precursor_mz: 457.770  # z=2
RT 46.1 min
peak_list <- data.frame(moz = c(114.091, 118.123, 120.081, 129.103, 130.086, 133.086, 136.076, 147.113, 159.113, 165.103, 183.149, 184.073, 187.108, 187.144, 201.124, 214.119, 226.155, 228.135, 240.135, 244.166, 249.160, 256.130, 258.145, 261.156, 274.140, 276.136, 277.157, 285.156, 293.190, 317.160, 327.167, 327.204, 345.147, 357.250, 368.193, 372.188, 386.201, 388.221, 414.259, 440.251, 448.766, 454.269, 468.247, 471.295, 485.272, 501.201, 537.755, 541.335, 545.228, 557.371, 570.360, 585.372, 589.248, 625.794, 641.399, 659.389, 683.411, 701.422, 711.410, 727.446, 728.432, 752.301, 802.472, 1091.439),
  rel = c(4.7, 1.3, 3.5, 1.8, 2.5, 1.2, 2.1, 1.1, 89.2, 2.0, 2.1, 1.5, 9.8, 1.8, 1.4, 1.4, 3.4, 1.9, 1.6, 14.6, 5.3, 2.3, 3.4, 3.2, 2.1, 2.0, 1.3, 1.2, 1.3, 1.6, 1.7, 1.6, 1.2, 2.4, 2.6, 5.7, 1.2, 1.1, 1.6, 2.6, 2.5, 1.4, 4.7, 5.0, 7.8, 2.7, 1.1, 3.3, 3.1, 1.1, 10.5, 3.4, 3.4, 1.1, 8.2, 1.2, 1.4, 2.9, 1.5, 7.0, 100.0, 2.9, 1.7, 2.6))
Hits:
- SVSAVNLPK (prob. 0.99)
Modified residues: none | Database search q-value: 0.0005
What each peak is: 728.432 (y7) | 159.113 (a2) | 244.166 (y2) | 570.360 (y5) | 187.108 (b2) | 641.399 (y6) | 372.188 (internal-SAVN) | 471.295 (y4) | 226.155 (y2-H2O) | 258.145 (internal-VSA) | 130.086 (y1-NH3) | 448.766 (prec-H2O(2+)) | 357.250 (y3) | 256.130 (b3-H2O) | 274.140 (b3) | 228.135 (internal-NL) | 129.103 (y1-H2O) | 327.167 (b4-H2O) | 240.135 (internal-VSA-H2O) | 327.204 (internal-VNL) | 711.410 (y7-NH3) | 454.269 (y4-NH3) | 214.119 (internal-VN) | 285.156 (internal-AVN) | 147.113 (y1)

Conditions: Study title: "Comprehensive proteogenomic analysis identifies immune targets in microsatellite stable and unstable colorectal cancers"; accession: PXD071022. Sample species: Homo sapiens. The sample: material: primary tumor tissue (colon); clinical group: gastrointestinal stromal tumor; extract: HLA class I peptides (W6/32 immunoprecipitation). The peptides were analyzed without enzymatic digestion. The spectra were recorded on Orbitrap Ascend.